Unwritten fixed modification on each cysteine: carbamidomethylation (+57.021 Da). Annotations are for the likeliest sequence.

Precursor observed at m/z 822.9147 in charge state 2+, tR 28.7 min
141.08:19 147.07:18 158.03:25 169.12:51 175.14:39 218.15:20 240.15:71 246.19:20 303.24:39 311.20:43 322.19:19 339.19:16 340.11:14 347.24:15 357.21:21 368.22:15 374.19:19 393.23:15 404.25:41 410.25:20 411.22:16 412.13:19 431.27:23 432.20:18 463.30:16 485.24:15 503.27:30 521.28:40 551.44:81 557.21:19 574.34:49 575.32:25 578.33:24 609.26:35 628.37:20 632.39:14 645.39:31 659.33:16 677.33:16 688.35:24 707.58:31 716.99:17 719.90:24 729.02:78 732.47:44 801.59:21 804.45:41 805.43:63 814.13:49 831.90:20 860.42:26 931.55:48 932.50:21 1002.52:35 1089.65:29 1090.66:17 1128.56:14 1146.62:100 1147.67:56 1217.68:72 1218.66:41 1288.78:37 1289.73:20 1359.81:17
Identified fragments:
- 147.07: y1
- 218.15: y2
- 347.24: y3
- 404.25: y4
- 574.34: y6
- 645.39: y7
- 732.47: y8
- 860.42: y9
- 931.55: y10
- 1002.52: y11
- 1089.65: y12
- 1146.62: y13
- 1217.68: y14
- 609.26: y14 2+
- 1288.78: y15
- 1359.81: y16
- 729.02: y17 2+
- 357.21: b4
- 1128.56: b14
- 628.37: y7-NH3
- 719.90: y17-H2O 2+
- 339.19: b4-H2O
- 410.25: b5-H2O
- 814.13: parent-H2O 2+
- 932.50: y10 isotope
- 1090.66: y12 isotope
- 1147.67: y13 isotope
- 1218.66: y14 isotope
- 1289.73: y15 isotope
Assignment: STPAAAGSAAQSAGIGEAK (99%)
Chemical formula: C67H113N21O27
Calculated monoisotopic mass: 1643.8115 Da
Mass error: +2.0 ppm
Matched intensity: 51%
Bonds covered: 17 of 18
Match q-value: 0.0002
Observed mass: 1643.815 Da

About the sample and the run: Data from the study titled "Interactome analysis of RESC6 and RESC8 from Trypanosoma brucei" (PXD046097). The specimen is from Trypanosoma brucei. The digest was prepared with trypsin. The peptide ions were fragmented by HCD; the mass spectrometer was Orbitrap Fusion Lumos. Expect fragment mass errors of up to 0.5 m/z.